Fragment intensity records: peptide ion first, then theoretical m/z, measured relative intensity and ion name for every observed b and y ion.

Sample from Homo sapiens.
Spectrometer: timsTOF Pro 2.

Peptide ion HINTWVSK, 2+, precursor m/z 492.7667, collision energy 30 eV
333.21	0.82 [y3+]
466.24	0.58 [b4+]
519.29	0.61 [y4+]
620.34	0.22 [y5+]
652.32	0.46 [b5+]
734.38	0.44 [y6+]
751.39	1.00 [b6+]
838.42	0.56 [b7+]
847.47	0.59 [y7+]

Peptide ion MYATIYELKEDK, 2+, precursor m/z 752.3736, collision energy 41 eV
295.11	1.00 [b2+]
366.15	0.52 [b3+]
467.20	0.51 [b4+]
519.28	0.70 [y4+]
580.28	0.66 [b5+]
632.36	0.41 [y5+]
743.34	0.34 [b6+]
761.40	0.54 [y6+]
872.39	0.43 [b7+]
924.47	0.53 [y7+]
1037.55	0.38 [y8+]
1138.60	0.46 [y9+]
1209.64	0.76 [y10+]
1242.61	0.25 [b10+]
1372.70	0.33 [y11+]

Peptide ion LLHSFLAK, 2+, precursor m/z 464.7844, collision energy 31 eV
331.23	0.65 [y3+]
451.27	0.60 [b4+]
478.30	0.62 [y4+]
565.33	0.43 [y5+]
598.33	0.50 [b5+]
702.39	1.00 [y6+]
711.42	0.59 [b6+]
782.46	0.97 [b7+]
815.48	0.49 [y7+]

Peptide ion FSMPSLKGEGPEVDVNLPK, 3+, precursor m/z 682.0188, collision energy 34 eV
235.11	0.35 [b2+]
505.78	0.48 [y9++]
630.80	0.68 [b12++]
663.32	0.48 [b6+]
685.39	0.27 [y6+]
784.46	0.52 [y7+]
791.41	0.81 [b7+]
791.43	0.38 [y15++]
839.95	1.00 [y16++]
905.47	0.60 [y17++]
913.50	0.25 [y8+]
948.99	0.05 [y18++]
949.47	0.32 [b18++]
977.48	0.11 [b9+]
1010.55	0.48 [y9+]
1034.50	0.27 [b10+]
1067.57	0.46 [y10+]
1253.64	0.23 [y12+]
1494.82	0.18 [y14+]

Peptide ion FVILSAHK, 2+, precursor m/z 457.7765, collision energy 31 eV
247.14	0.11 [b2+]
284.17	0.13 [y2+]
355.21	0.28 [y3+]
360.23	0.13 [b3+]
442.24	0.23 [y4+]
555.32	0.55 [y5+]
668.41	1.00 [y6+]
767.48	0.18 [y7+]

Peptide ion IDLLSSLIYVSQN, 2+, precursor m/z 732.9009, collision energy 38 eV
261.12	0.96 [y2+]
342.20	0.51 [b3+]
447.22	0.53 [y4+]
455.29	0.68 [b4+]
542.32	0.40 [b5+]
610.28	1.00 [y5+]
629.35	0.52 [b6+]
723.37	0.73 [y6+]
742.43	0.36 [b7+]
1010.52	0.44 [y9+]
1117.65	0.15 [b10+]

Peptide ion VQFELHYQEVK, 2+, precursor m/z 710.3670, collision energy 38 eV
228.13	0.57 [b2+]
246.18	0.81 [y2+]
375.20	0.58 [b3+]
503.28	0.40 [y4+]
504.25	0.94 [b4+]
666.35	0.53 [y5+]
754.39	0.65 [b6+]
803.40	0.50 [y6+]
916.49	1.00 [y7+]
917.45	0.80 [b7+]
1045.51	0.56 [b8+]
1045.53	0.48 [y8+]
1174.55	0.66 [b9+]
1192.60	0.65 [y9+]
1273.62	0.17 [b10+]

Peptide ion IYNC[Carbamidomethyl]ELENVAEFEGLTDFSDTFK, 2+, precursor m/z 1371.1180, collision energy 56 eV
551.23	0.65 [b4+]
597.29	0.49 [y5+]
680.27	0.73 [b5+]
744.36	0.79 [y6+]
793.35	0.72 [b6+]
859.38	0.68 [y7+]
922.40	1.00 [b7+]
960.43	0.74 [y8+]
1130.54	0.47 [y10+]
1135.51	0.59 [b9+]
1206.55	0.81 [b10+]
1259.58	0.48 [y11+]
1335.59	0.83 [b11+]
1482.66	0.10 [b12+]
1535.69	0.35 [y13+]
1606.73	0.69 [y14+]
1611.70	0.11 [b13+]

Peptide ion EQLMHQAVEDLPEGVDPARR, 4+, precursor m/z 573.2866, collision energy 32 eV
250.16	0.71 [y4++]
331.22	0.40 [y2+]
371.19	0.70 [b3+]
384.18	0.50 [b6++]
385.72	0.28 [y7++]
402.26	0.34 [y3+]
450.24	0.38 [y8++]
469.23	0.34 [b8++]
498.76	0.75 [y9++]
499.31	0.45 [y4+]
555.31	0.58 [y10++]
612.82	0.50 [y11++]
614.34	0.38 [y5+]
639.29	0.30 [b5+]
677.34	0.67 [y12++]
726.88	0.53 [y13++]
762.39	0.30 [y14++]
767.35	0.21 [b6+]
770.43	0.31 [y7+]
826.42	0.40 [y15++]
838.39	0.62 [b7+]
894.95	0.57 [y16++]
899.47	0.20 [y8+]
937.46	0.14 [b8+]
996.52	1.00 [y9+]
1066.50	0.09 [b9+]
1181.53	0.28 [b10+]

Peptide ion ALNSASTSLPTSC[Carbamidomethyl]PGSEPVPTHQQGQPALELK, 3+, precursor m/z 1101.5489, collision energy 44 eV
389.24	0.45 [y3+]
457.24	0.65 [b5+]
544.27	0.38 [b6+]
645.32	0.28 [b7+]
670.41	0.30 [y6+]
675.36	0.05 [y12++]
723.89	1.00 [y13++]
732.35	0.23 [b8+]
821.95	0.44 [y15++]
845.44	0.32 [b9+]
958.50	0.38 [y18++]
1007.02	0.39 [y19++]
1087.04	0.48 [y20++]
1096.52	0.52 [b22++]
1130.57	0.39 [b12+]
1229.61	0.98 [y23++]
1286.15	0.43 [y24++]
1317.12	0.35 [b26++]
1329.66	0.44 [y25++]
1380.19	0.33 [y26++]
1423.70	0.31 [y27++]
1444.67	0.24 [b15+]
1502.74	0.56 [y29++]

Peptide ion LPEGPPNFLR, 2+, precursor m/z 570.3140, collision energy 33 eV
211.14	0.33 [b2+]
288.20	0.18 [y2+]
340.19	0.31 [b3+]
397.21	0.18 [b4+]
435.27	0.24 [y3+]
494.26	0.27 [b5+]
549.31	0.20 [y4+]
646.37	0.32 [y5+]
705.36	0.13 [b7+]
743.42	0.75 [y6+]
800.44	1.00 [y7+]
852.43	0.19 [b8+]
929.48	0.78 [y8+]
1026.54	0.32 [y9+]

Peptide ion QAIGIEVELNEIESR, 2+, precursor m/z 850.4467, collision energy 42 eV
313.19	0.80 [b3+]
391.19	0.69 [y3+]
633.32	0.52 [y5+]
711.40	0.48 [b7+]
747.36	1.00 [y6+]
860.45	0.26 [y7+]
989.49	0.35 [y8+]
1088.56	0.44 [y9+]
1217.60	0.58 [y10+]